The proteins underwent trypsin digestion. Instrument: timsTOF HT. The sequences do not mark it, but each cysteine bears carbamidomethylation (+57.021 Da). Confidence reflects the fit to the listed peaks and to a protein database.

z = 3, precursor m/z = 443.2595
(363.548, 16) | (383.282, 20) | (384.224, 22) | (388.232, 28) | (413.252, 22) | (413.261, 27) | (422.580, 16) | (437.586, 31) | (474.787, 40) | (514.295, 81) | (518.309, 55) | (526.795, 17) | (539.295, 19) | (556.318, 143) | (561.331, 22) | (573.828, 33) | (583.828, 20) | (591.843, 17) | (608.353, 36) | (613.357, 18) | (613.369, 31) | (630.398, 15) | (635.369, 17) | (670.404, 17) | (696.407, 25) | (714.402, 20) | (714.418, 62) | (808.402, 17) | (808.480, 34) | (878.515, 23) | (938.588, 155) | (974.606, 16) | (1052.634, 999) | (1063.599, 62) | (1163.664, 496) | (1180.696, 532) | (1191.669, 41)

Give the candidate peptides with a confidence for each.
FQNLLRPGVQR (98%)

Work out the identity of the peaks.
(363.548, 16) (none) | (383.282, 20) (none) | (384.224, 22) (none) | (388.232, 28) (none) | (413.252, 22) (y7++) | (413.261, 27) (none) | (422.580, 16) (none) | (437.586, 31) (prec-NH3+++) | (474.787, 40) (none) | (514.295, 81) (none) | (518.309, 55) (y9-NH3++) | (526.795, 17) (none) | (539.295, 19) (y5-NH3+) | (556.318, 143) (y5+) | (561.331, 22) (none) | (573.828, 33) (none) | (583.828, 20) (none) | (591.843, 17) (none) | (608.353, 36) (none) | (613.357, 18) (none) | (613.369, 31) (none) | (630.398, 15) (none) | (635.369, 17) (none) | (670.404, 17) (none) | (696.407, 25) (none) | (714.402, 20) (none) | (714.418, 62) (none) | (808.402, 17) (none) | (808.480, 34) (y7-NH3+) | (878.515, 23) (none) | (938.588, 155) (y8+) | (974.606, 16) (none) | (1052.634, 999) (y9+) | (1063.599, 62) (none) | (1163.664, 496) (y10-NH3+) | (1180.696, 532) (y10+) | (1191.669, 41) (none)